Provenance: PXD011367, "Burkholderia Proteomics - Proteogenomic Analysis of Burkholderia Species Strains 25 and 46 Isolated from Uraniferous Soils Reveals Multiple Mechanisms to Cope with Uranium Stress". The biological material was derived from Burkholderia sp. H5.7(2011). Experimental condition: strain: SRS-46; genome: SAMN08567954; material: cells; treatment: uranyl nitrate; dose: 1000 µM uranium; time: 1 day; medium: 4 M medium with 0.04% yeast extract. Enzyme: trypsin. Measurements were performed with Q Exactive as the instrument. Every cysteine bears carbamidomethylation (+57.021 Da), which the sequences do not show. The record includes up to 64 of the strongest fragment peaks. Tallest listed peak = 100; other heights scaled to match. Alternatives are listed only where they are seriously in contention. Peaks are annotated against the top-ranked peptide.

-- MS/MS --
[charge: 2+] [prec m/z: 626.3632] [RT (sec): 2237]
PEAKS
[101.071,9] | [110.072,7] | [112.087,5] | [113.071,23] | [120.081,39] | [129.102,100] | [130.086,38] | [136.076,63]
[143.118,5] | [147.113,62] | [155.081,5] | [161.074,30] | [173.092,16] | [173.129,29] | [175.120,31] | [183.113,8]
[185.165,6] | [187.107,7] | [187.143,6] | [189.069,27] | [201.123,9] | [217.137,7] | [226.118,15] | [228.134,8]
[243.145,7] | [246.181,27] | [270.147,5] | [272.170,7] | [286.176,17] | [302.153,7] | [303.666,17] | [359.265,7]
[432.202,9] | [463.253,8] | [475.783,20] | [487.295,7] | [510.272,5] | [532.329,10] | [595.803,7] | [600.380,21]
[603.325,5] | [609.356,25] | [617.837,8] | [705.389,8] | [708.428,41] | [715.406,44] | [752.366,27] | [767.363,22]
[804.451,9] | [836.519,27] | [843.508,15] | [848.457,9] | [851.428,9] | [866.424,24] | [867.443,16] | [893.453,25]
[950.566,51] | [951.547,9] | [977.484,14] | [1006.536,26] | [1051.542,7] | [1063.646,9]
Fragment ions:
147.11	y1 +K
246.18	y2 +V
359.27	y3 +L
609.36	y5 +SY
708.43	y6 +V
836.52	y7 +K
950.57	y8 +N
475.78	y8²⁺
1063.65	y9 +I
532.33	y9²⁺
189.07	b2 +GM
302.15	b3 +I
893.45	b8
1006.54	b9 +L
129.10	y1-H2O
130.09	y1-NH3
161.07	a2
187.11	int. VS
228.13	int. IN
243.15	int. NK
463.25	int. VSYL
136.08	Imm-Y
Candidates, best first:
* GMINKVSYLVK	very high
Modified residues: none
Chemical formula: C57H98N14O15S
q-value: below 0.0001
Precursor neutral mass: 1250.712 Da